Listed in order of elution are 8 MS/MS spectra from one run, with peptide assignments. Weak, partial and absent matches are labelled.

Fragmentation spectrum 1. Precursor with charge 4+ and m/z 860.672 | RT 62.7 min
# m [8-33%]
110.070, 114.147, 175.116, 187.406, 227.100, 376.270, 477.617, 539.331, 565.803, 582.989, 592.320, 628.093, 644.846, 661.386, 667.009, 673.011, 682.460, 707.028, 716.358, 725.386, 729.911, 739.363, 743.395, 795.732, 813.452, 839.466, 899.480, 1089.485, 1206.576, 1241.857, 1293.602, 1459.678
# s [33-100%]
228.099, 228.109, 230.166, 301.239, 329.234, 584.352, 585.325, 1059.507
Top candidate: [TMT6plex]-VPAPESK[TMT6plex]PGHWEQDESFC[Carbamidomethyl]SVQPELAR with an M+1 precursor (probable)
Bonds covered: 11 of 25
Peaks accounted for: 110.070: imm(H) | 175.116: y1 | 227.100: int PE | 230.166: intact tag | 301.239: a1 | 329.234: b1 | 584.352: b7++ | 585.325: y5 | 661.386: b9++ | 673.011: b14+++ | 729.911: b10++ | 839.466: int PAPESK[TMT6plex] | 899.480: y8 | 1059.507: y9 | 1206.576: y10 | 1293.602: y11

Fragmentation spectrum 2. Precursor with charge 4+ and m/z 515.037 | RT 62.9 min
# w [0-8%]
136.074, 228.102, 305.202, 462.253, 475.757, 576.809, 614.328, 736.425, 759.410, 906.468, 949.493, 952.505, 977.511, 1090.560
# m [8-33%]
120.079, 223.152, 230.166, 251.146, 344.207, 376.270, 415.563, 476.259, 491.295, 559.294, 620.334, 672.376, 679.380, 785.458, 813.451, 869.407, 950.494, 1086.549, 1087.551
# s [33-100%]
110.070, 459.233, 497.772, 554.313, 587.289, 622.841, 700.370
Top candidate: [TMT6plex]-NN[Deamidated]QLLHLAFREDK[TMT6plex] (secure)
Bonds covered: 11 of 12
Peaks accounted for: 110.070: imm(H) | 120.079: imm(F) | 223.152: int LH-CO | 230.166: intact tag | 251.146: int LH | 344.207: b1 | 376.270: y1 | 415.563: y8+++ | 459.233: b2 | 462.253: y5++ | 475.757: b6++ | 491.295: y2 | 497.772: y6++ | 554.313: y7++ | 559.294: a3 | 587.289: b3 | 614.328: y8-NH3++ | 620.334: y3 | 622.841: y8++ | 672.376: a4 | 679.380: y9++ | 700.370: b4 | 759.410: y4-NH3 | 785.458: a5 | 813.451: b5 | 906.468: y5-NH3 | 977.511: y6-NH3

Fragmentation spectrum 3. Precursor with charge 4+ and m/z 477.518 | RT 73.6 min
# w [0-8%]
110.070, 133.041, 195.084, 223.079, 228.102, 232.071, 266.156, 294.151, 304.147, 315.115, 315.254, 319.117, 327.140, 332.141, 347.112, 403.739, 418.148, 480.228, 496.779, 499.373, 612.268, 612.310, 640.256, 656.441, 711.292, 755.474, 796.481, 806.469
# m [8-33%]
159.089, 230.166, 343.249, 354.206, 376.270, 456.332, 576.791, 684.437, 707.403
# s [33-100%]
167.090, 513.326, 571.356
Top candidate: [TMT6plex]-ILDIAC[Carbamidomethyl]WVH[Carbamidomethyl]HK[TMT6plex] (favoured)
Peaks accounted for: 110.070: imm(H) | 133.041: imm(C(cam)) | 159.089: imm(W) | 230.166: intact tag | 232.071: int AC[Carbamidomethyl] | 266.156: int VH[Carbamidomethyl]-CO | 294.151: int VH[Carbamidomethyl] | 304.147: int H[Carbamidomethyl]H-CO | 315.254: a1 | 319.117: int C[Carbamidomethyl]W-CO | 332.141: int H[Carbamidomethyl]H | 343.249: b1 | 347.112: int C[Carbamidomethyl]W | 354.206: y3++ | 376.270: y1 | 403.739: y4++ | 418.148: int AC[Carbamidomethyl]W | 456.332: b2 | 480.228: int WVH[Carbamidomethyl] | 496.779: y5++ | 513.326: y2 | 571.356: b3 | 576.791: y6++ | 612.310: y7++ | 640.256: int C[Carbamidomethyl]WVH[Carbamidomethyl] | 656.441: a4 | 684.437: b4 | 707.403: y3 | 755.474: b5 | 806.469: y4

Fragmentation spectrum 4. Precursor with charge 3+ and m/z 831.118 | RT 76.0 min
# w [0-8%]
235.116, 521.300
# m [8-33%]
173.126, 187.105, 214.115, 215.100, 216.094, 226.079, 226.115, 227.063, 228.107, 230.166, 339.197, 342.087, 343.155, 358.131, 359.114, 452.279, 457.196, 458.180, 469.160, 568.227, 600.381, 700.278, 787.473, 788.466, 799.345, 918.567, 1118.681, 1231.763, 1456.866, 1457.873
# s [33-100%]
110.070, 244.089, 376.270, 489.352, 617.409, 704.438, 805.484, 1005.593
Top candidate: VDQDQNVVHPQLLSLTSQLK[TMT6plex] (secure)
Bonds covered: 15 of 19
Peaks accounted for: 110.070: imm(H) | 187.105: a2 | 214.115: int NV | 215.100: b2 | 216.094: int SQ | 226.115: int PQ | 230.166: intact tag | 235.116: int HP | 244.089: int DQ | 339.197: int PQL | 343.155: b3 | 358.131: int DQN | 359.114: int DQD | 376.270: y1 | 452.279: int PQLL | 457.196: int DQNV | 458.180: b4 | 489.352: y2 | 568.227: b5-H2O | 600.381: y3-NH3 | 617.409: y3 | 700.278: b6 | 704.438: y4 | 787.473: y5-H2O | 788.466: y5-NH3 | 799.345: b7 | 805.484: y5 | 918.567: y6 | 1005.593: y7 | 1118.681: y8 | 1231.763: y9 | 1456.866: y11 | 1457.873: y11 M+1

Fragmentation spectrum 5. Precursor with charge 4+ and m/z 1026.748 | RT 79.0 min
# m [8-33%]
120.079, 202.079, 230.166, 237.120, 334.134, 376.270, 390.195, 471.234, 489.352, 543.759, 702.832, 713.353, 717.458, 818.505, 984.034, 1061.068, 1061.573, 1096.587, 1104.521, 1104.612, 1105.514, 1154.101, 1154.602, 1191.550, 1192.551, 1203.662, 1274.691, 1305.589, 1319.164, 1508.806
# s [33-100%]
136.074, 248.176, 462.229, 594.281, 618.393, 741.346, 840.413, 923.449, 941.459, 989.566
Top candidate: [TMT6plex]-SRC[Carbamidomethyl]FGFVTYSNVEEADAAMAASPHAVDGNTVELK[TMT6plex] with an M+2 precursor (probable)
Bonds covered: 9 of 33
Peaks accounted for: 120.079: imm(F) | 136.074: imm(Y) | 230.166: intact tag | 376.270: y1 | 489.352: y2 | 618.393: y3 | 717.458: y4 | 818.505: y5 | 989.566: y7 | 1203.662: y9 | 1274.691: y10 | 1508.806: y12

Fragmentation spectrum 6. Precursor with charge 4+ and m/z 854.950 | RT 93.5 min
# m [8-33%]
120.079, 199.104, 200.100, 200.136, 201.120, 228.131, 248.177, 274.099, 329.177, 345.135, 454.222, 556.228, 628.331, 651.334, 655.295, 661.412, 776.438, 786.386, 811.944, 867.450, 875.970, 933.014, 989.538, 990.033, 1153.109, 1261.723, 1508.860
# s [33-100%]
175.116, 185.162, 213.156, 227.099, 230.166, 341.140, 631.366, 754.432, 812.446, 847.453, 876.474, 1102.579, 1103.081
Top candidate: IVSGEAQTVQVTPENLQDFVGK[TMT6plex]PVFTVER (probable)
Bonds covered: 12 of 28
Peaks accounted for: 120.079: imm(F) | 175.116: y1 | 185.162: a2 | 199.104: int TP | 200.100: int AQ | 200.136: int VQ-CO | 201.120: int TV | 213.156: b2 | 227.099: int PE | 228.131: int VQ | 230.166: intact tag | 274.099: int SGE | 329.177: int QTV | 341.140: int PEN | 345.135: int SGEA | 454.222: int PENL | 631.366: y9++ | 651.334: y5 | 661.412: int FVGK[TMT6plex] | 754.432: y11++ | 786.386: b8 | 811.944: y12++ | 812.446: y12++ M+1 | 847.453: y7 | 875.970: y13++ | 876.474: y13++ M+1 | 989.538: y15++ | 990.033: y15++ M+1 | 1102.579: y17++ | 1103.081: y17++ M+1 | 1153.109: y18++ | 1261.723: y9

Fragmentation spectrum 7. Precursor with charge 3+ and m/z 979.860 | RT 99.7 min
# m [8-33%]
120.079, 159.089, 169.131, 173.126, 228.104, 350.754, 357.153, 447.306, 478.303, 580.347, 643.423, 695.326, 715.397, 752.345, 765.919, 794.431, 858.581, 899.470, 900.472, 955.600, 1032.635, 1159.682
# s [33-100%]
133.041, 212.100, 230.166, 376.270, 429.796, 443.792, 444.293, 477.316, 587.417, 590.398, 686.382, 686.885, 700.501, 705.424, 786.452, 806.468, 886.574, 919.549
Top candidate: no confident match

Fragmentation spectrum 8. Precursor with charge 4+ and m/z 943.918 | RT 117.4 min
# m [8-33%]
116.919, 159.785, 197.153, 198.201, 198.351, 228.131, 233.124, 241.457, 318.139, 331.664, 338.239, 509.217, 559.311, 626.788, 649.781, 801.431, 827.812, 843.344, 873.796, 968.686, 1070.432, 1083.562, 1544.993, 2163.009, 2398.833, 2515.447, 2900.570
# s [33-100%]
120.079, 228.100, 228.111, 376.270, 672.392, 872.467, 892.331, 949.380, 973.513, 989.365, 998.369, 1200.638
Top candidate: [TMT6plex]-S[Phospho]QGPRDTDDDEEEPDPYGFIVQTAEIAEIAR (uncertain); alternatively [TMT6plex]-SQGPRDT[Phospho]DDDEEEPDPYGFIVQTAEIAEIAR (outside chance)
Positional isomers that this scan does not fully resolve.
Peaks accounted for for the first candidate: 120.079: imm(F) | 228.131: int VQ | 318.139: int PYG | 559.311: y5 | 649.781: b10-H3PO4++ | 672.392: y6 | 801.431: y7 | 827.812: b12++ | 843.344: b13-H3PO4++ | 872.467: y8 | 892.331: b13++ | 949.380: b15-H3PO4++ | 973.513: y9 | 989.365: b15-H2O++ | 998.369: b15++ | 1083.562: y10-H2O | 1200.638: y11

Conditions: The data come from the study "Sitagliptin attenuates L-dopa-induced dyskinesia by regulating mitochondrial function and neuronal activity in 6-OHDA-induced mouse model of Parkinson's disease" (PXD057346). Species sampled: Mus musculus. Striatal proteins digested on S-Trap with trypsin/LysC, TMT 11-plex labelled, pooled, high-pH reversed-phase fractionated into 24 fractions; nanoLC on C18 with Orbitrap Exploris 240 plus FAIMS Pro (CV -45/-60), HCD MS/MS. Sample details: run type: fraction series; material: striatum; mixed conditions: vehicle + L-dopa and sitagliptin + L-dopa; fraction: fraction 03. Cleavage enzyme: trypsin. Instrument used: Orbitrap Exploris 240. Fragmentation used: HCD.